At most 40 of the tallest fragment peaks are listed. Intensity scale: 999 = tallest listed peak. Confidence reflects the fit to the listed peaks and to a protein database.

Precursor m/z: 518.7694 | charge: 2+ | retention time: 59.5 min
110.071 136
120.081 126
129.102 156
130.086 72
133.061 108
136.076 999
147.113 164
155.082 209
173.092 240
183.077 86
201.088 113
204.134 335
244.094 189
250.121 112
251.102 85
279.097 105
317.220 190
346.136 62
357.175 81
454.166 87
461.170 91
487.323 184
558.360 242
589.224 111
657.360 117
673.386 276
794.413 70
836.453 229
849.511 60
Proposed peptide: EAYDAGLIGK
Estimated probability: 0.99
Precursor error: +0.6 ppm | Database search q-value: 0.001 | Protein's organism: Hypsibius exemplaris | Precursor neutral mass: 1035.524 Da
Labelled peaks: 129.102 (y_1-H2O+), 130.086 (y_1-NH3+), 136.076 (imm Y), 147.113 (y_1+), 173.092 (a_2+), 183.077 (b_2-H2O+), 201.088 (b_2+), 204.134 (y_2+), 244.094 (int. DAG), 251.102 (int. YD-CO), 279.097 (int. YD), 317.220 (y_3+), 346.136 (b_3-H2O+), 357.175 (int. DAGL), 461.170 (b_4-H2O+), 487.323 (y_5+), 558.360 (y_6+), 589.224 (b_6-H2O+), 673.386 (y_7+), 836.453 (y_8+)

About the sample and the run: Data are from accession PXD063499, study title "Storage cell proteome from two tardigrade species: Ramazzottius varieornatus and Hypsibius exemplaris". The study's record names Ramazzottius varieornatus and Hypsibius exemplaris. Recorded for this sample: material: storage cells; treatment: starved 48 h. Digestion: trypsin. Fragmentation by HCD; spectra measured on Orbitrap Exploris 480.